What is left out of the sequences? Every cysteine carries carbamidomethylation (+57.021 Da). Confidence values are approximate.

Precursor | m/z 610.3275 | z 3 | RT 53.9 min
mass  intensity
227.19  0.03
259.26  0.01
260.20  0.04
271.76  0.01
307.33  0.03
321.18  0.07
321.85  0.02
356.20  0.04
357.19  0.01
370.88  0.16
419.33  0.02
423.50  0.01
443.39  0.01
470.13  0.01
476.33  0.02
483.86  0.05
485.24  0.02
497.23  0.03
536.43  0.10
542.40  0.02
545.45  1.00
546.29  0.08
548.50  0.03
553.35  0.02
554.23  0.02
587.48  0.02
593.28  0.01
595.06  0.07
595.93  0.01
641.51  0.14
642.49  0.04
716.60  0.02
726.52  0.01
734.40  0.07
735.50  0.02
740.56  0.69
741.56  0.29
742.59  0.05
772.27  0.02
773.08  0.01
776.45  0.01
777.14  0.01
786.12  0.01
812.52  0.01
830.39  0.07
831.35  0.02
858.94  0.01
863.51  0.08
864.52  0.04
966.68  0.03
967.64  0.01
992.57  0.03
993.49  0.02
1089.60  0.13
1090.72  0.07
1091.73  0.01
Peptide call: [+26.0157]-IFRVVVPEEEETDIK
How sure: 0.80
Runners-up: another sequence or form [0.20]
Precursor neutral mass: 1827.961 Da
Ions assigned: {"545.45": "y9^2", "740.56": "b6", "741.56": "b6 isotope", "370.88": "b6^2", "641.51": "b5", "1089.60": "y9", "536.43": "y9-H2O^2", "863.51": "y7", "734.40": "y6", "1090.72": "y9 isotope", "595.06": "y10^2", "483.86": "b8^2", "260.20": "y2", "642.49": "b5 isotope", "864.52": "y7 isotope", "548.50": "b9^2", "966.68": "b8", "992.57": "y8", "542.40": "b4", "772.27": "y13^2", "735.50": "y6 isotope", "993.49": "y8 isotope", "967.64": "b8 isotope"}

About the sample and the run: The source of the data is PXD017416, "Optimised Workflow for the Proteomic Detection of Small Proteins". Source species: Bacillus subtilis subsp. subtilis str. 168. Cells sonicated; optional small-protein enrichment on 8.5 nm pore styrene-divinylbenzene resin; TCEP/iodoacetamide; digestion with trypsin, Lys-C or Arg-C (RapiGest in main experiment); C18 tips; nanoLC C18 20 cm; top20 CID on Orbitrap Elite or top10 HCD on Q Exactive. Sample conditions: strain: 168 trp+; material: cells (intracellular proteins); extract: Lys-C digest; method: LTQ Orbitrap Elite, CID. The proteins were cleaved with trypsin. The experiment used CID for fragmentation. Expect fragment mass errors of up to 0.5 m/z.